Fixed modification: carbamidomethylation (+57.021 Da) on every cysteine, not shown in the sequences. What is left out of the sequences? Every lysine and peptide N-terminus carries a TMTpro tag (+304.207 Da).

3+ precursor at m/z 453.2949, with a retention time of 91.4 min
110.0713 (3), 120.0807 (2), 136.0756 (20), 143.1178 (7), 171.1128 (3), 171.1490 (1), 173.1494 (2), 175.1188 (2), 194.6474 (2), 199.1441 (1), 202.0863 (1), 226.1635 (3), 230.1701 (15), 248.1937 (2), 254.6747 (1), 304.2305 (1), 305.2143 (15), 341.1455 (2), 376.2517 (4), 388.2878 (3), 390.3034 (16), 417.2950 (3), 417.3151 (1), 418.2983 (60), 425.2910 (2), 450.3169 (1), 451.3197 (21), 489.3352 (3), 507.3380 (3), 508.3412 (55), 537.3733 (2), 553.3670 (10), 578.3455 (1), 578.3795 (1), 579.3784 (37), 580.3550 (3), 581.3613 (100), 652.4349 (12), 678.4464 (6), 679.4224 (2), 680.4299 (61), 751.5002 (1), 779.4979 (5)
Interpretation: IYVVAGK (confidence 99%)
Share of listed intensity explained: 88%
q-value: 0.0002
Organism: Homo sapiens
Precursor neutral mass: 1356.863 Da
Order not shown by the fragments: none
Ions assigned:
y1	451.3197
y1++	226.1635
y2	508.3412
y2++	254.6747
y3	579.3784
y4	678.4464
b1	418.2983
b2	581.3613
b3	680.4299
b4	779.4979
a1	390.3034
a2	553.3670
a3	652.4349
a4	751.5002
int(VA-CO)	143.1178
int(VA)	171.1128
int(VV-CO)	171.1490
int(VV)	199.1441
Y immonium	136.0756
cleaved tag	305.2143

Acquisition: organism=Homo sapiens. The study asks how a gain-of-function mutation in the ubiquitin ligase adaptor KLHL24 causes heart failure. It compares patient-derived induced pluripotent stem cell cardiomyocytes carrying the mutation with gene-repaired isogenic controls by TMT proteomics, and patient left ventricle tissue with control tissue by label-free proteomics. The proteins underwent trypsin digestion. Mass spectrometer Orbitrap Exploris 480, fragmentation HCD.